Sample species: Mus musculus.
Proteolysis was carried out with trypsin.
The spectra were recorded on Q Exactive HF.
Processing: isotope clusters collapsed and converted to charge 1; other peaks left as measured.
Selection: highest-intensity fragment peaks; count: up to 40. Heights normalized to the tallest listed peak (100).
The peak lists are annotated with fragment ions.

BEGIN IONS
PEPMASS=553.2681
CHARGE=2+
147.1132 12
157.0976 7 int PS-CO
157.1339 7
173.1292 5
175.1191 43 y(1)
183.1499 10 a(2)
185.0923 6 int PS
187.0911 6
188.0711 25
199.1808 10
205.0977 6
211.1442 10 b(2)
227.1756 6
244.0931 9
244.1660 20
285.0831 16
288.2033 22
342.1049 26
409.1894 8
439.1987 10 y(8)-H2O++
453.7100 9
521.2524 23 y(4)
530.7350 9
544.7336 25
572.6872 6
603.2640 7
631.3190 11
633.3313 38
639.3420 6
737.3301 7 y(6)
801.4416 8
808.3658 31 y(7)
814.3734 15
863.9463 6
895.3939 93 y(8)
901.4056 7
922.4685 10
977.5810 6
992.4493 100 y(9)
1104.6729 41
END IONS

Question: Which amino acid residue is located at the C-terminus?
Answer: R, that is, arginine.

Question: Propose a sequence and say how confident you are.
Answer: LPSATDMQSR
Assignment confidence: high, 99%

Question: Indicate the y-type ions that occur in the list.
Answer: y1, y4, y6, y7, y8 and y9.

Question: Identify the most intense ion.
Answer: That's y(9) at m/z 992.4493, in other words the last 9 residues (PSATDMQSR), charge 1+.

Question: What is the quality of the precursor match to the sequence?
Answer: The theoretical m/z is 553.2690, which gives an error of -1.5 ppm.

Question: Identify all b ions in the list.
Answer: b2.